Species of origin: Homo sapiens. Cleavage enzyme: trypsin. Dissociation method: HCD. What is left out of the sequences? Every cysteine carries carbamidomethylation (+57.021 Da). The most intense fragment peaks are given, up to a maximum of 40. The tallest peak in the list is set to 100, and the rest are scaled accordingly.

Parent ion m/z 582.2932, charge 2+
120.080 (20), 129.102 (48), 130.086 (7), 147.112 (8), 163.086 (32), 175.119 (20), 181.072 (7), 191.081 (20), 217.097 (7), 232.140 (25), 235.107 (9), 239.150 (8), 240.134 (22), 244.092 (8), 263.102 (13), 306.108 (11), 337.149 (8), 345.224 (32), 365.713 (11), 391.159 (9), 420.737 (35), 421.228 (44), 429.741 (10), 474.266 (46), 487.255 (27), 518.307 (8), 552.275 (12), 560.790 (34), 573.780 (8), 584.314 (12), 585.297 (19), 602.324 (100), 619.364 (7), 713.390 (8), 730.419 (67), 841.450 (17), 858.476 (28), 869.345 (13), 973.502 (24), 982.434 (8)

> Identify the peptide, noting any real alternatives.
[Carbamyl]-FDQKQELGR
Confidence: 0.99
Other possibilities: none in contention

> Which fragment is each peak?
immonium F 120.080
a1 163.086
y1 175.119
b1 191.081
y2 232.140
internal-DQ 244.092
b2 306.108
b5-17^2 337.149
y3 345.224
y6^2 365.713
y7-18^2 420.737
y7-17^2 421.228
y7^2 429.741
y4 474.266
y8^2 487.255
parent-17^2 573.780
y5-18 584.314
y5-17 585.297
y5 602.324
y6-17 713.390
y6 730.419
y7-17 841.450
y7 858.476
y8 973.502

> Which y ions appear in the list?
y1, y2, y3, y4, y5, y6, y7 and y8.

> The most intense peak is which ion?
Ion y5 is the peak at m/z 602.324: the last 5 residues (QELGR), charge 1+.

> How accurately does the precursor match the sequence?
With a calculated m/z of 582.2938, the error comes to -1.1 ppm.